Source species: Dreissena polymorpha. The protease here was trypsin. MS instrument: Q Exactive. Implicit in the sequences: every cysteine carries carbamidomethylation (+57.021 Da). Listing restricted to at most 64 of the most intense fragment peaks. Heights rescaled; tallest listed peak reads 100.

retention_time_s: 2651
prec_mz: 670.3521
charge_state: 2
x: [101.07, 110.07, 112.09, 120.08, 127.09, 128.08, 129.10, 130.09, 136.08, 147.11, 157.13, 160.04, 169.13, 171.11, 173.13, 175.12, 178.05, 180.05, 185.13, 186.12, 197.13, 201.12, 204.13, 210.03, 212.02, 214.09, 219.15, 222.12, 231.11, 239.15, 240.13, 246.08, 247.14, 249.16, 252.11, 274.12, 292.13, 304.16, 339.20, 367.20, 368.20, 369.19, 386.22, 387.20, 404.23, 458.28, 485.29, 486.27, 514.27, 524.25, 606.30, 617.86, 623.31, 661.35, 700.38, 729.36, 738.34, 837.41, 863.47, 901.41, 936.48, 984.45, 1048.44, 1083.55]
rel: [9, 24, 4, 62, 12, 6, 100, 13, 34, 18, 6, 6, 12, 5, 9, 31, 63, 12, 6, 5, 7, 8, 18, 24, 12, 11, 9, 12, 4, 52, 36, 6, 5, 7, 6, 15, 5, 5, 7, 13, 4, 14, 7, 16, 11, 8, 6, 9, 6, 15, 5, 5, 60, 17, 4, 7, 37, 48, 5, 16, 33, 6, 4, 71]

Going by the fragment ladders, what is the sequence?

The precursor appears at m/z 670.3521 with charge 2+; its neutral mass is 1338.690 Da.

The y-ion series, read from the C-terminus, with a start of 19.018 (water plus a proton):
y1 175.12: +156.10 = R
y2 304.16: +129.04 = E
y4 524.25: +220.09 = maybe G + Y; order not shown
y5 623.31: +99.06 = V
y6 738.34: +115.03 = D
y7 837.41: +99.07 = V
y8 936.48: +99.07 = V
y9 1083.55: +147.07 = F
Last y -> MH+ (whole peptide): 256.15 = maybe K + Q; order not shown

The steps fix <256.15>FVVDV<220.09>ER, where a mass stands for residues that they leave open.

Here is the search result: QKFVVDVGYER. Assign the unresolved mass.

Gap 256.15 -> QK (256.154)
Gap 220.09 -> GY (220.085)
Peptide mass: 1338.693 Da (calculated).

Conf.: 0.99
Peak labels:
m/z 101.07: a1+
m/z 112.09: immonium R-NH3
m/z 120.08: immonium F
m/z 136.08: immonium Y
m/z 175.12: y1+
m/z 219.15: int. FV-CO
m/z 239.15: b2-H2O+
m/z 240.13: b2-NH3+
m/z 247.14: int. FV
m/z 304.16: y2+
m/z 386.22: b3-H2O+
m/z 387.20: b3-NH3+
m/z 404.23: b3+
m/z 485.29: b4-H2O+
m/z 486.27: b4-NH3+
m/z 524.25: y4+
m/z 623.31: y5+
m/z 661.35: precursor-H2O++
m/z 738.34: y6+
m/z 837.41: y7+
m/z 936.48: y8+
m/z 1083.55: y9+
Likely co-fragmented peptide: GSFM(ox)GDTNFYGK, charge 2, m/z 670.28; its peaks: y1+ 147.11, y2+ 204.13, b3+ 292.13, y3+ 367.20, y4+ 514.27, y6+ 729.36, y8+ 901.41, y9+ 1048.44